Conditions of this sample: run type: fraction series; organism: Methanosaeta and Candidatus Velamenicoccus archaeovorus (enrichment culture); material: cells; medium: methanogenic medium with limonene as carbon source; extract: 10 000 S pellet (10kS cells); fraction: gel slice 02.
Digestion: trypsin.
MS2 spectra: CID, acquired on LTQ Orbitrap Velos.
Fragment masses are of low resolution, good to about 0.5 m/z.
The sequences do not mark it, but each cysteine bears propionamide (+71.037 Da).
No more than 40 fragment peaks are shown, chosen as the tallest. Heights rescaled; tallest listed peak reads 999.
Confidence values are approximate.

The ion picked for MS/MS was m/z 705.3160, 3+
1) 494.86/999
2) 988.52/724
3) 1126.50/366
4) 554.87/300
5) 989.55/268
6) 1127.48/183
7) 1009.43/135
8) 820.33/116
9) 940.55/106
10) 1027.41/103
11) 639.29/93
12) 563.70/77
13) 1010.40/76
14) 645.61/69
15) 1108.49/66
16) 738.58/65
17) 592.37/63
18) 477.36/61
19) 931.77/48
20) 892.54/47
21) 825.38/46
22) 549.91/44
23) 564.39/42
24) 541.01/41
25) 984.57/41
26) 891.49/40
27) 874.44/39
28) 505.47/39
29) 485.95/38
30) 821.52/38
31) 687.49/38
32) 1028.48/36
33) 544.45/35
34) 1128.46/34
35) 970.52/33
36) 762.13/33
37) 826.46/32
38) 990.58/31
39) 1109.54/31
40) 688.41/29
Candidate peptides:
1. FCNNCTYHELVVSGEEK (leaning)
Measured neutral mass: 2112.926 Da
Fragment annotation:
1) 494.86/999 b7++ or y9++
2) 988.52/724 b7
3) 1126.50/366 y10
4) 554.87/300 ?
5) 989.55/268 ?
6) 1127.48/183 y10 M+1
7) 1009.43/135 ?
8) 820.33/116 ?
9) 940.55/106 ?
10) 1027.41/103 ?
11) 639.29/93 ?
12) 563.70/77 ?
13) 1010.40/76 ?
14) 645.61/69 y11++
15) 1108.49/66 ?
16) 738.58/65 ?
17) 592.37/63 ?
18) 477.36/61 ?
19) 931.77/48 ?
20) 892.54/47 ?
21) 825.38/46 b6
22) 549.91/44 ?
23) 564.39/42 ?
24) 541.01/41 ?
25) 984.57/41 ?
26) 891.49/40 ?
27) 874.44/39 ?
28) 505.47/39 ?
29) 485.95/38 ?
30) 821.52/38 ?
31) 687.49/38 ?
32) 1028.48/36 ?
33) 544.45/35 ?
34) 1128.46/34 ?
35) 970.52/33 ?
36) 762.13/33 ?
37) 826.46/32 ?
38) 990.58/31 ?
39) 1109.54/31 ?
40) 688.41/29 ?